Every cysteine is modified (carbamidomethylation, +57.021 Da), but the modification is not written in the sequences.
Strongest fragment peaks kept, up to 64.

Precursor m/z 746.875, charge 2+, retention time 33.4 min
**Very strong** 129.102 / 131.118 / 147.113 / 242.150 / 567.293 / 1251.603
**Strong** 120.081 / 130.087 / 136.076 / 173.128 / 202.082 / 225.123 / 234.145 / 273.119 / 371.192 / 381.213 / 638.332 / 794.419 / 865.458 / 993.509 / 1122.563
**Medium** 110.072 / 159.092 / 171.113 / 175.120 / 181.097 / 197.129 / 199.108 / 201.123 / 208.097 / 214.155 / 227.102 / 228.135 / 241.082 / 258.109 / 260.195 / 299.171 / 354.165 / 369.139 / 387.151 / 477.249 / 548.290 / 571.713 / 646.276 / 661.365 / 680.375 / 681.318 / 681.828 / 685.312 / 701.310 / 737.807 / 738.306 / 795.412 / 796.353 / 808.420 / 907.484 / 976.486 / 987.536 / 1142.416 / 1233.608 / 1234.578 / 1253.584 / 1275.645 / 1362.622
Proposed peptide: LQEEQANLWFSK (near certain)
Chemical formula: C68H101N17O21
Intensity explained: 59%
Neutral mass: 1491.735 Da
Annotated peaks:
120.081 imm. F
129.102 y1-H2O
130.087 y1-NH3
147.113 y1
159.092 imm. W
214.155 a2
225.123 b2-NH3
228.135 internal NL
234.145 y2
242.150 b2
258.109 internal QE
299.171 internal ANL
354.165 b3-NH3
369.139 internal QEE-H2O
371.192 b3
381.213 y3
387.151 internal QEE
567.293 y4
680.375 y5
681.318 b6-H2O
794.419 y6
796.353 b7-NH3
865.458 y7
976.486 y8-NH3
993.509 y8
1122.563 y9
1234.578 y10-NH3
1251.603 y10
1362.622 y11-NH3

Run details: Sample from Homo sapiens. Which fragmentation method? HCD.